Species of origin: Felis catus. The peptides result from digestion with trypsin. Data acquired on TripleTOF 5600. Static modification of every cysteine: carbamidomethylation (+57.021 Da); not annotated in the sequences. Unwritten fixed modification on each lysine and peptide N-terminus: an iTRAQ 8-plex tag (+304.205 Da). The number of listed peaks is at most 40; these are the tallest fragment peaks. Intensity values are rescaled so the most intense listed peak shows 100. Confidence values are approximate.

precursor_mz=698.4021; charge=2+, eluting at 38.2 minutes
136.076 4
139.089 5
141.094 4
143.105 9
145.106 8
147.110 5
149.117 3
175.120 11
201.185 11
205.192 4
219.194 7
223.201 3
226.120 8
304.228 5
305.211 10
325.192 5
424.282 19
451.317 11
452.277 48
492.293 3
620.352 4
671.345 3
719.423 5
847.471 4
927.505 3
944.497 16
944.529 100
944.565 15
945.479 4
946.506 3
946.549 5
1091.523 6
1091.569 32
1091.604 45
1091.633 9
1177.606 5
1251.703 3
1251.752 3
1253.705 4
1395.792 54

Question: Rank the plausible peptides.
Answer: FPQVQAFVR
Reliability: 99%
Also possible: none

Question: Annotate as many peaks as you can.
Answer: y1 175.120, tag ion 305.211, a1 424.282, b1 452.277, y4 492.293, y5 620.352, y6 719.423, y7 847.471, y8-NH3 927.505, y8 944.529

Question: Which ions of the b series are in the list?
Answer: b1.

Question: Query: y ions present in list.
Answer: y1, y4, y5, y6, y7 and y8.

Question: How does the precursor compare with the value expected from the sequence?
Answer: Using the theoretical m/z of 698.4061, one obtains an error of -5.8 ppm.

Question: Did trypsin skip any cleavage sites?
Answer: No, none.